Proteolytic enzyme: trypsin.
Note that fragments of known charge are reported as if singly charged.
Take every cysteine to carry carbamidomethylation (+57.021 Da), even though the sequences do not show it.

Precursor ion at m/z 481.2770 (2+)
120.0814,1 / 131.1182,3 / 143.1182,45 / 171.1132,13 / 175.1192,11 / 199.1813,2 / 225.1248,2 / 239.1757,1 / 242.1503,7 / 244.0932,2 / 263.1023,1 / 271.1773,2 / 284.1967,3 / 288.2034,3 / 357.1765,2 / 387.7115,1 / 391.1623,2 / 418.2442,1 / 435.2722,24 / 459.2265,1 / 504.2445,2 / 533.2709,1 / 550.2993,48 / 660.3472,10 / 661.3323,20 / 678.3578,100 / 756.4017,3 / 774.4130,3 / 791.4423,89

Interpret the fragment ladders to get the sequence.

Precursor at m/z 481.2770 and 2+, hence neutral mass 960.539 Da.

y series, C-terminal end first, starting from the mass of water plus a proton (19.018):
y1 175.1192: +156.1014 = R
y2 288.2034: +113.0842 = L/I
y3 435.2722: +147.0688 = F
y4 550.2993: +115.0271 = D
y5 678.3578: +128.0585 = Q
y6 791.4423: +113.0845 = L/I
Remaining mass between the last y ion and MH+: 170.10 = a gap (could be A + V, or G + L/I, in either order)

b ladder as read from the N-terminus, with a proton (1.007) as the base:
b2 171.1132: +170.1059 = a gap (could be A + V, or G + L/I, in either order)
b3 284.1967: +113.0835 = L/I

Putting the steps together: {170.1059}LQDFLR. This is not a full sequence. L stands for leucine or isoleucine, which have the same mass.

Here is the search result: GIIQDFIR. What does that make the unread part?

The gap of 170.1059 is GI, calculated 170.106.
The whole peptide comes to 960.539 Da, against 960.539 measured.

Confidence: near certain, 99%
Interpreted peaks: 120.0814: immonium F, 143.1182: a2, 171.1132: b2, 175.1192: y1, 242.1503: internal IQ, 244.0932: internal QD, 263.1023: internal DF, 271.1773: y2-NH3, 284.1967: b3, 288.2034: y2, 357.1765: internal IQD, 387.7115: y6-NH3++, 391.1623: internal QDF, 418.2442: y3-NH3, 435.2722: y3, 504.2445: internal IQDF, 533.2709: y4-NH3, 550.2993: y4, 660.3472: y5-H2O, 661.3323: y5-NH3, 678.3578: y5, 774.4130: y6-NH3, 791.4423: y6